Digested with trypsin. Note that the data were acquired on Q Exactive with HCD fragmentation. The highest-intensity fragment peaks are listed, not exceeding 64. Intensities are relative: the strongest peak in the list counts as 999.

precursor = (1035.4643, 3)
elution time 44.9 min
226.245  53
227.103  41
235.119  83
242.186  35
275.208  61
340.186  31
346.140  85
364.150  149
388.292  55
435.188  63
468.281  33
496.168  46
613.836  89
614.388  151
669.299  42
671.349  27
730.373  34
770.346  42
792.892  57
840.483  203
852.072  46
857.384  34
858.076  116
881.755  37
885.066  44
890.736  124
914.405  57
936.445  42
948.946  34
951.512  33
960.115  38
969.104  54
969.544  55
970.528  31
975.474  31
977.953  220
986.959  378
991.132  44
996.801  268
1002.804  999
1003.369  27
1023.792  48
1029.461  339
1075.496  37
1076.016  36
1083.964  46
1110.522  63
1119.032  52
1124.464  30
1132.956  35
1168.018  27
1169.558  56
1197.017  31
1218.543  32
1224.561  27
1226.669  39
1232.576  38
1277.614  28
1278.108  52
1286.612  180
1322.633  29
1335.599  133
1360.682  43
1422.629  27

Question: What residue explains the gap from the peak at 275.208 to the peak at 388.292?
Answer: The peaks are 113.084 apart, matching leucine or isoleucine (L/I) with residue mass 113.084.

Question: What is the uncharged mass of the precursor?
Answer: The neutral mass is 3103.371 Da, from (m/z − 1.00728) × 3.

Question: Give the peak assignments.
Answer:
m/z 275.208: y2 +KK
m/z 388.292: y3 +L
m/z 614.388: y5 +PE
m/z 840.483: y7 +PE
m/z 1226.669: y10 +EKE
m/z 613.836: y10++
m/z 671.349: y11++ +D
m/z 792.892: y14++ +GGE
m/z 1168.018: y21++
m/z 1218.543: y22++ +T
m/z 1335.599: y24++ +PH
m/z 364.150: b3 +EAY
m/z 435.188: b4 +A
m/z 669.299: b6 +PH
m/z 770.346: b7 +T
m/z 857.384: b8 +S
m/z 914.405: b9 +G
m/z 1110.522: b11 +PV
m/z 1224.561: b12 +N
m/z 1132.956: b21++
m/z 951.512: y8-H2O
m/z 948.946: y17-H3PO4++
m/z 1119.032: y21-H3PO4++
m/z 1169.558: y22-H3PO4++
m/z 1286.612: y24-H3PO4++
m/z 346.140: b3-H2O
m/z 1422.629: b14-H3PO4
m/z 1083.964: b21-H3PO4++
m/z 1197.017: b23-H3PO4++
m/z 1002.804: p-H3PO4+++
m/z 1029.461: p-H2O+++
m/z 227.103: internal EP
m/z 235.119: internal PH
m/z 242.186: internal LK
m/z 340.186: internal PEL
m/z 468.281: internal PELK

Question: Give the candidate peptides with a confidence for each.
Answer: EAYAPHTSGPVNES(ph)GGEDEKEPEPELKK
Confidence: confident

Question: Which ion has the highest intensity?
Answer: The ion p-H3PO4+++ gives the peak at m/z 1002.804; it corresponds to the whole peptide after loss of phosphoric acid.

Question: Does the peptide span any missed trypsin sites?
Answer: Cleavage did not occur after K20 and K27; the total is 2.

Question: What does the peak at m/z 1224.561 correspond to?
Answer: That's b12 at m/z 1224.561, in other words the first 12 residues (EAYAPHTSGPVN), charge 1+.

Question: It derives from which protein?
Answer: Protein CHROMATIN REMODELING 4 (CHR4, F4KBP5), residues 1341 to 1368 (not unique: other genes encoding it, 3).